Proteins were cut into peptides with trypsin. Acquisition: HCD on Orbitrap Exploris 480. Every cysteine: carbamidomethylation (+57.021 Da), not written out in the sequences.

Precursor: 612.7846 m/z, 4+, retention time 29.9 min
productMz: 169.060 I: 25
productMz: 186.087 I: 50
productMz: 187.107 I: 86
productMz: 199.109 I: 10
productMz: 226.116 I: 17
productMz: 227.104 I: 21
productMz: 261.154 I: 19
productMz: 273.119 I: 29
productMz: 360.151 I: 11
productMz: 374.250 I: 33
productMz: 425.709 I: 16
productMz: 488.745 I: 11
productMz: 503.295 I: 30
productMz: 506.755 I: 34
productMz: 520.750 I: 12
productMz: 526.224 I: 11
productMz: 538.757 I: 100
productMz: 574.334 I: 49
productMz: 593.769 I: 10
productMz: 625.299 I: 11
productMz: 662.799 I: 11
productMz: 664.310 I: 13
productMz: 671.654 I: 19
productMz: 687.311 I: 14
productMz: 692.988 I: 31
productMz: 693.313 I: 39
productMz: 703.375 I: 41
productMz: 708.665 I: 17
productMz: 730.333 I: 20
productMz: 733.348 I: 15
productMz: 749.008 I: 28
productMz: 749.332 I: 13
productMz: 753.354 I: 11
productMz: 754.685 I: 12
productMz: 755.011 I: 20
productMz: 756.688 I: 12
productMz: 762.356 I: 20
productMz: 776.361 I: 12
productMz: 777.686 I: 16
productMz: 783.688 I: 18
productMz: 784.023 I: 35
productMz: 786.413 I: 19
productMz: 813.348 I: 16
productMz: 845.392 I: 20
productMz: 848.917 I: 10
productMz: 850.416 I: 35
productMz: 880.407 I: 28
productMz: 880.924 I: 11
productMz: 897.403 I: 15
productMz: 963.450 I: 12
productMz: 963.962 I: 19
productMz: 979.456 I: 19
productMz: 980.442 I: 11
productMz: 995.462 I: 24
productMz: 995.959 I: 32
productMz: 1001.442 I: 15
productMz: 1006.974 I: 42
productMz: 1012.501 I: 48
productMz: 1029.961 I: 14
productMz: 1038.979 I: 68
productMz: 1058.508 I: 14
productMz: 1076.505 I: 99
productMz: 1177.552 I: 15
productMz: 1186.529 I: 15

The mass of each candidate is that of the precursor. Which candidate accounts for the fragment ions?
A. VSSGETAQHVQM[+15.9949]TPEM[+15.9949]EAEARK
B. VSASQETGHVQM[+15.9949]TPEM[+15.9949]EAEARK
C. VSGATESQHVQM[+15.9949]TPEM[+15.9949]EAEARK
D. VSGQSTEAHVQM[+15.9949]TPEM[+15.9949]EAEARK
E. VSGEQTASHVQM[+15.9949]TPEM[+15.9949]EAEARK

D

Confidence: 0.99
Fragment assignments:
m/z 538.757: y9++
m/z 1076.505: y9+
m/z 187.107: b2+
m/z 1038.979: y18++
m/z 186.087: internal GQ
m/z 574.334: y5+
m/z 1006.974: y18-CH4SO++
m/z 703.375: y6+
m/z 784.023: y21+++ isotope
m/z 850.416: y7+
m/z 506.755: y9-CH4SO++
m/z 374.250: y3+
m/z 995.959: y17++ isotope
m/z 692.988: y18+++
m/z 503.295: y4+
m/z 273.119: internal SGQ
m/z 880.407: y15++
m/z 995.462: y17++
m/z 227.104: internal PE
m/z 786.413: y7-CH4SO+
m/z 979.456: y8+
m/z 783.688: y21+++
m/z 226.116: b3-H2O+
m/z 425.709: y7++
m/z 1177.552: y10+
m/z 897.403: b9+
m/z 1029.961: y18-H2O++
m/z 1058.508: y9-H2O+
m/z 963.450: y17-CH4SO++
m/z 754.685: y20+++
m/z 776.361: y13++
m/z 360.151: internal SGQS
m/z 662.799: y11++
m/z 199.109: internal TP